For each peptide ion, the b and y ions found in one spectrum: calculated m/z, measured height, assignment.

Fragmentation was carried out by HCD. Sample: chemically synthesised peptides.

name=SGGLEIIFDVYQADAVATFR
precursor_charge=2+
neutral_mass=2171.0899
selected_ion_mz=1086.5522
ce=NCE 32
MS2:
175.119 ... 0.130 "y1"
202.082 ... 0.110 "b3"
315.166 ... 0.120 "b4"
322.187 ... 0.080 "y2"
423.235 ... 0.140 "y3"
444.209 ... 1.000 "b5"
494.272 ... 0.330 "y4"
557.293 ... 0.910 "b6"
593.341 ... 0.100 "y5"
664.378 ... 0.550 "y6"
670.377 ... 0.440 "b7"
779.405 ... 0.230 "y7"
817.445 ... 0.070 "b8"
850.442 ... 0.420 "y8"
978.500 ... 0.490 "y9"
1141.564 ... 0.860 "y10"
1240.632 ... 0.490 "y11"
1355.659 ... 0.740 "y12"
1502.727 ... 0.980 "y13"
1615.812 ... 0.410 "y14"

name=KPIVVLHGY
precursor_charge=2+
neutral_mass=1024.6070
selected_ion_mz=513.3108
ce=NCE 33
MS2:
182.081 ... 0.270 "y1"
226.155 ... 0.150 "b2"
239.103 ... 0.200 "y2"
245.126 ... 0.040 "y4(2+)"
339.239 ... 0.140 "b3"
376.162 ... 1.000 "y3"
394.263 ... 0.230 "b7(2+)"
422.774 ... 0.210 "b8(2+)"
438.307 ... 0.120 "b4"
449.263 ... 0.460 "y8(2+)"
489.246 ... 0.300 "y4"
537.376 ... 0.140 "b5"
588.314 ... 0.310 "y5"
650.460 ... 0.630 "b6"
687.382 ... 0.580 "y6"
787.519 ... 0.090 "b7"
800.466 ... 0.370 "y7"
897.519 ... 0.770 "y8"

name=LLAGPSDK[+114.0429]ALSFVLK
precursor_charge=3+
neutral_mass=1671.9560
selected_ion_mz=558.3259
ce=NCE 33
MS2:
147.113 ... 0.210 "y1"
227.175 ... 0.490 "b2"
260.197 ... 0.340 "y2"
298.213 ... 0.050 "b3"
359.265 ... 0.140 "y3"
506.334 ... 0.100 "y4"
510.316 ... 0.030 "y8(2+)"
567.830 ... 0.030 "y9(2+)"
593.366 ... 0.330 "y5"
611.346 ... 0.030 "y10(2+)"
659.872 ... 1.000 "y11(2+)"
688.383 ... 0.510 "y12(2+)"
706.450 ... 0.300 "y6"
723.901 ... 0.770 "y13(2+)"
777.487 ... 0.390 "y7"
780.443 ... 0.120 "y14(2+)"
967.521 ... 0.040 "b9"
1019.625 ... 0.150 "y8"
1134.652 ... 0.130 "y9"
1221.684 ... 0.090 "y10"

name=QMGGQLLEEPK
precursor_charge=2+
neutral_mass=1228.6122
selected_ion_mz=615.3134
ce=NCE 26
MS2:
147.113 ... 0.040 "y1"
244.166 ... 0.690 "y2"
260.106 ... 0.140 "b2"
317.128 ... 0.020 "b3"
373.208 ... 0.180 "y3"
374.149 ... 0.160 "b4"
428.742 ... 0.020 "y7(2+)"
485.764 ... 0.020 "y9(2+)"
502.251 ... 0.350 "y4"
551.284 ... 0.020 "y10(2+)"
615.335 ... 1.000 "y5"
728.419 ... 0.470 "y6"
856.477 ... 0.060 "y7"
913.499 ... 0.080 "y8"
970.520 ... 0.700 "y9"
986.461 ... 0.020 "b9"
1101.561 ... 0.080 "y10"

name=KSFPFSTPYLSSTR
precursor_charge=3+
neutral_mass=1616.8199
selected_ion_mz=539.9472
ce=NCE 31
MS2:
175.119 ... 0.100 "y1"
216.134 ... 0.020 "b2"
230.631 ... 0.010 "b4(2+)"
276.167 ... 0.030 "y2"
282.161 ... 0.030 "y5(2+)"
304.166 ... 0.010 "b5(2+)"
363.199 ... 0.230 "y3"
412.219 ... 0.670 "y7(2+)"
446.732 ... 0.010 "b8(2+)"
450.231 ... 1.000 "y4"
460.255 ... 0.120 "b4"
462.743 ... 0.040 "y8(2+)"
528.263 ... 0.030 "b9(2+)"
563.315 ... 0.820 "y5"
607.324 ... 0.100 "b5"
628.322 ... 0.010 "b11(2+)"
694.356 ... 0.090 "b6"
726.378 ... 0.420 "y6"
795.404 ... 0.250 "b7"
823.431 ... 0.570 "y7"
924.479 ... 0.020 "y8"
1011.511 ... 0.030 "y9"
1055.520 ... 0.100 "b9"

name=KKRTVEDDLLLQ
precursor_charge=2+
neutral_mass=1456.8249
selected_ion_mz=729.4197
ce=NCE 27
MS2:
147.076 ... 0.300 "y1"
260.160 ... 0.320 "y2"
373.245 ... 0.020 "y3"
486.329 ... 0.020 "y4"
486.759 ... 0.030 "b8(2+)"
543.301 ... 0.220 "b9(2+)"
599.843 ... 0.790 "b10(2+)"
613.414 ... 0.010 "b5"
656.385 ... 1.000 "b11(2+)"
665.372 ... 0.010 "y11(2+)"
742.457 ... 0.020 "b6"
857.484 ... 0.050 "b7"
972.511 ... 0.060 "b8"
1085.595 ... 0.070 "b9"
1198.679 ... 0.210 "b10"
1311.763 ... 0.090 "b11"